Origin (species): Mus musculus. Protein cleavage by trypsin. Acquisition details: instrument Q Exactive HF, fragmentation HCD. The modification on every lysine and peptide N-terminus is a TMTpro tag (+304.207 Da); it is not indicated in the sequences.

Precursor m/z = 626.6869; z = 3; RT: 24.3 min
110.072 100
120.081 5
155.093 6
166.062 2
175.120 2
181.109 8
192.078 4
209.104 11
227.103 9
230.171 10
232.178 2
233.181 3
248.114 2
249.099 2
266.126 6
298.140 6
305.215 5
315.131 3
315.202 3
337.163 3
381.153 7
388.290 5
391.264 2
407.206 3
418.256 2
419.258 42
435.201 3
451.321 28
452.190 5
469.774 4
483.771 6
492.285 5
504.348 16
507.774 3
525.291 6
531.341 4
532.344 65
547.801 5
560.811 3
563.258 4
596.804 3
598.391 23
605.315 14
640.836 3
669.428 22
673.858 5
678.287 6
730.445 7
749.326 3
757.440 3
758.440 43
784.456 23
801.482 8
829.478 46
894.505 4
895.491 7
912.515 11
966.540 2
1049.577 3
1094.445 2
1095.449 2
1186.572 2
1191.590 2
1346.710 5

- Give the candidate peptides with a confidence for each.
  NIPEAHQDAFK (confidence 99%)

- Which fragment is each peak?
  110.07: Imm-H
120.08: Imm-F
181.11: internal-AH-CO
209.10: internal-AH
227.10: internal-PE
266.13: internal-HQ
298.14: internal-PEA
305.22: tag ion
315.13: internal-QDA
337.16: internal-AHQ
381.15: internal-HQD
391.26: a1
419.26: b1
435.20: internal-PEAH
451.32: y1
452.19: internal-AHQD
483.77: b6²⁺
504.35: a2
525.29: y6²⁺
532.34: b2
547.80: b7²⁺
560.81: y7²⁺
563.26: internal-PEAHQ
596.80: b8-NH3²⁺
598.39: y2
605.32: b8²⁺
640.84: b9²⁺
669.43: y3
673.86: y9²⁺
678.29: internal-PEAHQD
730.45: a4
758.44: b4
784.46: y4
801.48: a5
829.48: b5
894.51: y5-H2O
895.49: y5-NH3
912.52: y5
966.54: b6
1049.58: y6
1346.71: y9